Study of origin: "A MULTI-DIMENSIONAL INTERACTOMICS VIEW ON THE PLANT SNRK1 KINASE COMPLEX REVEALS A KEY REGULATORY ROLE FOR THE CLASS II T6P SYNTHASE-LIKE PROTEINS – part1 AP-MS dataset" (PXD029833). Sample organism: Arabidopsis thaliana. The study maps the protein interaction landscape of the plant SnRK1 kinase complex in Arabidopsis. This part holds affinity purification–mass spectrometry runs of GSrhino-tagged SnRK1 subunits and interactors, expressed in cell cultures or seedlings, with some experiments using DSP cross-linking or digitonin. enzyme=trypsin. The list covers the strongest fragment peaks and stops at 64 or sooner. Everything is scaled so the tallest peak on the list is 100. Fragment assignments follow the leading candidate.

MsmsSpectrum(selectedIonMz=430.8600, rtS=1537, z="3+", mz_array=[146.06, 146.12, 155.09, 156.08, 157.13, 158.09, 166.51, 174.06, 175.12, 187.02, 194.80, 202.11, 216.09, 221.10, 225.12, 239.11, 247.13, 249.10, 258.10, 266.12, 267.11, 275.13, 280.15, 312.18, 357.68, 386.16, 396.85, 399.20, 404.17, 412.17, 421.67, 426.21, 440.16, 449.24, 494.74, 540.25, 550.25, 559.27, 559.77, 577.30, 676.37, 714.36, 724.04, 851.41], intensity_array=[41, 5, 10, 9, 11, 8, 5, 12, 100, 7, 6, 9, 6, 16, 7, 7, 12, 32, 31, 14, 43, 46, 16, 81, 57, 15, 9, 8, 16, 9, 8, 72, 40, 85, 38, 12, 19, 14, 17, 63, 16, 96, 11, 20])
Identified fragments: 146.06 a1; 158.09 y1-NH3; 174.06 b1; 175.12 y1; 225.12 y3^2; 239.11 internal EH-CO; 247.13 internal HH-CO; 249.10 internal EH-H2O; 266.12 internal HQ; 267.11 internal EH; 275.13 internal HH; 312.18 y2; 357.68 y5^2; 386.16 internal EHH-H2O; 404.17 internal EHH; 412.17 a3; 421.67 b6^2; 426.21 y6^2; 440.16 b3; 449.24 y3; 494.74 y7^2; 540.25 internal HHHQ; 550.25 y8-H2O^2; 577.30 y4; 714.36 y5; 851.41 y6
Matches: {"[Acetyl]-MEHHHQHHR": "firm, 99%"}
Formula: C53H75N23O14S | Calculated mass: 1289.5585 Da | Share of listed intensity explained: 82% | Bonds covered: 8 of 8 | Observed mass: 1289.558 Da